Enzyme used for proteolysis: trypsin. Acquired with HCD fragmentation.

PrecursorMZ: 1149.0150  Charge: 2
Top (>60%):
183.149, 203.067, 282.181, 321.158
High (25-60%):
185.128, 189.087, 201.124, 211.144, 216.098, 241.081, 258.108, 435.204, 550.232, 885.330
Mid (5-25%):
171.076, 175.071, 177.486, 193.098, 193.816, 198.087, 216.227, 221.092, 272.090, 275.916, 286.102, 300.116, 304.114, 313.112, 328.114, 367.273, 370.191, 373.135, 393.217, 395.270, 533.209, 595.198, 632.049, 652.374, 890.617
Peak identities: no assignments
Assignment: unassigned